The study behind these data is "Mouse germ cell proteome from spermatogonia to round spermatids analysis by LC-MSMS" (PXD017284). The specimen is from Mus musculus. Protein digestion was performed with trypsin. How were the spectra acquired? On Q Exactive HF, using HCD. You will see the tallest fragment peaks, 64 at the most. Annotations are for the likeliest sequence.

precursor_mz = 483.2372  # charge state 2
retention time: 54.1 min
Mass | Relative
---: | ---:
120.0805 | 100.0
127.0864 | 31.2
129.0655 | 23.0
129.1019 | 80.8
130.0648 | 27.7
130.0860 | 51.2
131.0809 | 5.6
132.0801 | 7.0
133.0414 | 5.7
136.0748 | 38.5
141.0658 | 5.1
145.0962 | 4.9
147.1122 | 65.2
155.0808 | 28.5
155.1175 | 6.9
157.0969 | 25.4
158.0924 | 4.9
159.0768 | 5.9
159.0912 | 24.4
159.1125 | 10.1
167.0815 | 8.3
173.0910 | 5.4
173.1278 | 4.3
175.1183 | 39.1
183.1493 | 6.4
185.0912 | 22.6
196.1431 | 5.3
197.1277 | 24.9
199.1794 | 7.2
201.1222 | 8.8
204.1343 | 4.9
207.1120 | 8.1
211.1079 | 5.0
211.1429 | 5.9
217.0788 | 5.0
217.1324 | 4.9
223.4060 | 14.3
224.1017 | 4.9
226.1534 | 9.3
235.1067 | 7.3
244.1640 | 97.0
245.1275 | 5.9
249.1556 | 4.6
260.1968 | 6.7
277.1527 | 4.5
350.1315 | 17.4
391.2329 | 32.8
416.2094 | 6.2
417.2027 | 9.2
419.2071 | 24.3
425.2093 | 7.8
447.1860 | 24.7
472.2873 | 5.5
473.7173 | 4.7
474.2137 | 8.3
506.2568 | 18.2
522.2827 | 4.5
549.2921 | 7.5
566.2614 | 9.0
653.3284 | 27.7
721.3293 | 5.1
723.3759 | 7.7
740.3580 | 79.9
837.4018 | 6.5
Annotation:
147.1122 y1 +K
244.1640 y2 +P
391.2329 y3 +F
506.2568 y4 +D
653.3284 y5 +F
740.3580 y6 +S
837.4018 y7 +P
419.2071 y7(2+)
129.0655 b2 +AG
129.1019 y1-H2O
130.0860 y1-NH3
226.1534 y2-H2O
127.0864 internal-GP-CO
155.0808 internal-GP
157.0969 internal-PS-CO
167.0815 internal-PS-H2O
185.0912 internal-PS
207.1120 internal-SF-CO
217.1324 internal-FP-CO
235.1067 internal-SF
245.1275 internal-FP
350.1315 internal-SFD
447.1860 internal-PSFD
120.0805 immonium F
Likeliest peptide: AGPSFDFPK, probability 0.99
Theoretical neutral mass: 964.4654 Da
Precursor error: -5.8 ppm
Matched intensity: 68%
Cleavages seen: 7 of 8
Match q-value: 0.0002
Source protein: Serine/threonine-protein kinase ULK1 (Ulk1, O70405)
Protein positions: 626-634
Organism: Mus musculus
Neutral mass: 964.460 Da